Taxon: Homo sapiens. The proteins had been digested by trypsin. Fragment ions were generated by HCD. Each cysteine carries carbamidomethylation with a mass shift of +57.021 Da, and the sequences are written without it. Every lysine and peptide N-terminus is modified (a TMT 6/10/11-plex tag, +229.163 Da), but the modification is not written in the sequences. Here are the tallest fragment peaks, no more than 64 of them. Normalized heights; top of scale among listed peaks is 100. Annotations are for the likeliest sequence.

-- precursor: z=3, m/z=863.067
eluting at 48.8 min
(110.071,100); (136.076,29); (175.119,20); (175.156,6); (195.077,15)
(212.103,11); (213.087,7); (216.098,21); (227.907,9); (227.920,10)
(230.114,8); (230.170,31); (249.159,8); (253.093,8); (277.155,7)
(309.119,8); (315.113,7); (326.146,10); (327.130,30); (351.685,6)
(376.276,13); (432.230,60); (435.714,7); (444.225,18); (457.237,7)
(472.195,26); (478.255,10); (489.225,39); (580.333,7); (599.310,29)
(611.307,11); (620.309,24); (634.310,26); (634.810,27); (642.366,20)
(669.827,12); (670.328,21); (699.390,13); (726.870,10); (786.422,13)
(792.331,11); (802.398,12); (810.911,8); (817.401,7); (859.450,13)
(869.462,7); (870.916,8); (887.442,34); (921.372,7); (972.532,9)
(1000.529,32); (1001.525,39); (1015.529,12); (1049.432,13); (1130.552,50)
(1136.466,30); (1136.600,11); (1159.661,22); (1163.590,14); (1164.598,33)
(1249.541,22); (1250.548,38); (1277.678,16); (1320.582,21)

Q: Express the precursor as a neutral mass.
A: The value is 2586.179 Da, the product of (m/z − 1.00728) and 3.

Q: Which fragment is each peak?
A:
y1 +R	175.119
y4 +PGC	489.225
y7 +SSE	792.331
y8 +E	921.372
y9 +Q	1049.432
y10 +S	1136.466
y11 +L	1249.541
y12 +A	1320.582
b2 +SD	432.230
b4 +PL	642.366
b5 +G	699.390
b6 +S	786.422
b8 +TQ	1015.529
b9 +D	1130.552
b10²⁺ +H	634.310
b11²⁺ +A	669.827
y4-NH3	472.195
b7-H2O	869.462
TQ-H2O internal	212.103
DP internal	213.087
SQ internal	216.098
TQ internal	230.114
DH internal	253.093
PGC internal	315.113
imm. H	110.071
intact tag	230.170
b10²⁺ 13C	634.810

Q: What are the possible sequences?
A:
- SDPLGSTQDHALSQESSEPGCR (prob. 99%)

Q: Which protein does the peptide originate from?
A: Zinc finger MYM-type protein 4 (ZMYM4, Q5VZL5), residues 1244 to 1265.

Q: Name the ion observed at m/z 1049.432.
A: That peak, m/z 1049.432, is y9: the last 9 residues (QESSEPGCR), charge 1+.